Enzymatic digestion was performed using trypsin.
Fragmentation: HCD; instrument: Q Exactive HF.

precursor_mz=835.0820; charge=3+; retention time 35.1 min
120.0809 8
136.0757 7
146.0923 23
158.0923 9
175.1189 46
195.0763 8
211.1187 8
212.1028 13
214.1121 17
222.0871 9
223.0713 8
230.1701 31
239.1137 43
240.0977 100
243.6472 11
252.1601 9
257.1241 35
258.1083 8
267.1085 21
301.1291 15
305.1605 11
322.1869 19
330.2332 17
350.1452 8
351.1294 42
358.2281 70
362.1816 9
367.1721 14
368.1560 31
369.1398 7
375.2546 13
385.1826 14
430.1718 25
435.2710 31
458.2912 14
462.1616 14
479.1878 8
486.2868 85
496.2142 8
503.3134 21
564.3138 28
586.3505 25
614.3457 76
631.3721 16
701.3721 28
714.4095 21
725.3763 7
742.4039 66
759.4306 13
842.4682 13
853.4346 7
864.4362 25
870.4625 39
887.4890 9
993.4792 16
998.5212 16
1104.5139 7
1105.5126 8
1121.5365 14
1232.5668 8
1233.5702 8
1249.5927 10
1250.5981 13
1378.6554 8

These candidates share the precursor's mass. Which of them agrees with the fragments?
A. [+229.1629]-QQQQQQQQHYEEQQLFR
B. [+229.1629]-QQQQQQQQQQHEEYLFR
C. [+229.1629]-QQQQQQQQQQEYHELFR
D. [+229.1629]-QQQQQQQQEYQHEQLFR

C, that is, [+229.1629]-QQQQQQQQQQEYHELFR.

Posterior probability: 99%
Annotated peaks: 175.12 (y1) | 322.19 (y2) | 435.27 (y3) | 564.31 (y4) | 701.37 (y5) | 864.44 (y6) | 993.48 (y7) | 1121.54 (y8) | 1249.59 (y9) | 358.23 (b1) | 486.29 (b2) | 614.35 (b3) | 742.40 (b4) | 870.46 (b5) | 998.52 (b6) | 158.09 (y1-NH3) | 305.16 (y2-NH3) | 1104.51 (y8-NH3) | 1232.57 (y9-NH3) | 725.38 (b4-NH3) | 853.43 (b5-NH3) | 330.23 (a1) | 458.29 (a2) | 586.35 (a3) | 714.41 (a4) | 842.47 (a5) | 239.11 (int. HE-CO) | 240.10 (int. QE-H2O) | 257.12 (int. QQ) | 258.11 (int. QE) | 267.11 (int. HE) | 301.13 (int. YH) | 385.18 (int. QQQ) | 430.17 (int. EYH) | 120.08 (immonium F) | 136.08 (immonium Y) | 230.17 (cleaved tag) | 1105.51 (y8-NH3+i) | 1233.57 (y9-NH3+i) | 1250.60 (y9+i)